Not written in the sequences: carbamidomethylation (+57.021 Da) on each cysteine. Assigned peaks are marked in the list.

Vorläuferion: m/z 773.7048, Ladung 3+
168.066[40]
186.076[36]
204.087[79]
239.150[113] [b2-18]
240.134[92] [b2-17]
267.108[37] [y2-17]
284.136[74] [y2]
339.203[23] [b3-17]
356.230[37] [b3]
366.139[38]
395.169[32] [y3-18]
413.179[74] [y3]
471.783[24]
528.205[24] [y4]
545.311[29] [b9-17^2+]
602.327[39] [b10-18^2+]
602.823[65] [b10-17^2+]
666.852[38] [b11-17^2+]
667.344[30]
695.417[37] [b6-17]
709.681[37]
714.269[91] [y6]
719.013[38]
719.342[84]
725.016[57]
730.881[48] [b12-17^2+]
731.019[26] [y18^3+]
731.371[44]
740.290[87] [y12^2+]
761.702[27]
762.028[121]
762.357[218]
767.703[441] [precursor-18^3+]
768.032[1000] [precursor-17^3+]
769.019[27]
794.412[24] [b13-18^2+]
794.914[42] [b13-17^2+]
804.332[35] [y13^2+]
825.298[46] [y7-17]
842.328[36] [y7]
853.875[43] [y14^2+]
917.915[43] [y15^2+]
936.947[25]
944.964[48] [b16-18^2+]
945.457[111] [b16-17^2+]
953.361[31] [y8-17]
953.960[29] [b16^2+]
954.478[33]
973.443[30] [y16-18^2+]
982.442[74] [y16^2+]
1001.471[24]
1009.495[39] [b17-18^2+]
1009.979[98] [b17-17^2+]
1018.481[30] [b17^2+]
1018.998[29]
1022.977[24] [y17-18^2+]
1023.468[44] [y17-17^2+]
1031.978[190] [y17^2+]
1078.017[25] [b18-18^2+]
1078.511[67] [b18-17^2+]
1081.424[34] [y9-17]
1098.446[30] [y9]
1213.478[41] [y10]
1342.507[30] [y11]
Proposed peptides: {"QKVEKVKHEDQQQGEDEHQ": "99%"}
Precursor mass error: +1.7 ppm; Explained intensity: 78%; Bond coverage: 15 of 18; Protein: Beta-casein (CSN2, P05814); Protein positions: 34-52; Organism: Homo sapiens; Measured neutral mass: 2318.093 Da; Order not shown by the fragments: G14-E15, H18-Q19

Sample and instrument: The sample is from Homo sapiens. Recorded for this sample: material: breast milk. The spectra were recorded with HCD fragmentation.